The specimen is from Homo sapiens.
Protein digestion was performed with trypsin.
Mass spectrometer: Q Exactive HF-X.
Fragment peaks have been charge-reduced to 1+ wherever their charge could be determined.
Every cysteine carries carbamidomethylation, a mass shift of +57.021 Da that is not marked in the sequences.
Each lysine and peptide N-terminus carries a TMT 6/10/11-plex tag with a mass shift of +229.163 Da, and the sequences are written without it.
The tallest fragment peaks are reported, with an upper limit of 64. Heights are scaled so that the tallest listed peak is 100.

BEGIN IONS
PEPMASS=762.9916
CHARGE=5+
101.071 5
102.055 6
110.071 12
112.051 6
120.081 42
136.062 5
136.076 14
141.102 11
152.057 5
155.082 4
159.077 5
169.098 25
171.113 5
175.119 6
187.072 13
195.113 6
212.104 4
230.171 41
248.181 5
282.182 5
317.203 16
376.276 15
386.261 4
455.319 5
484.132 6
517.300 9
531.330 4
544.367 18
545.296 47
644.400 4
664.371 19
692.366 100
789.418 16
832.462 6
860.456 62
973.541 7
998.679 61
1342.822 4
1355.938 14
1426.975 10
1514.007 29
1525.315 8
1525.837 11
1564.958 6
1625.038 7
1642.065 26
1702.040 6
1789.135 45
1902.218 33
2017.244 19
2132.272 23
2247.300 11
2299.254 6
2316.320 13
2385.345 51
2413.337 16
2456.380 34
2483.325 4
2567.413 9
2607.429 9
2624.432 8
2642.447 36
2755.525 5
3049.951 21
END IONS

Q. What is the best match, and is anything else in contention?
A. SPMFPALGEAS[Phospho]S[Phospho]DDDLFQSAKPKPAK - 0.99

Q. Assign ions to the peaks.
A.
* 376.276 = y(1) +K
* 544.367 = y(3) +PA
* 998.679 = y(5) +PK
* 1355.938 = y(6) +K
* 1426.975 = y(7) +A
* 1514.007 = y(8) +S
* 1642.065 = y(9) +Q
* 1789.135 = y(10) +F
* 1902.218 = y(11) +L
* 2017.244 = y(12) +D
* 2132.272 = y(13) +D
* 2247.300 = y(14) +D
* 317.203 = b(1) +S
* 545.296 = b(3) +PM
* 692.366 = b(4) +F
* 789.418 = b(5) +P
* 860.456 = b(6) +A
* 973.541 = b(7) +L
* 1625.038 = y(9)-NH3
* 2316.320 = y(15)-H3PO4
* 2483.325 = y(16)-H3PO4
* 386.261 = a(2)
* 517.300 = a(3)
* 664.371 = a(4)
* 832.462 = a(6)
* 141.102 = internal PA-CO
* 159.077 = internal SA
* 169.098 = internal PA
* 171.113 = internal LG
* 187.072 = internal GE
* 282.182 = internal PAL
* 455.319 = internal KP
* 101.071 = imm. Q
* 102.055 = imm. E
* 120.081 = imm. F
* 230.171 = cleaved tag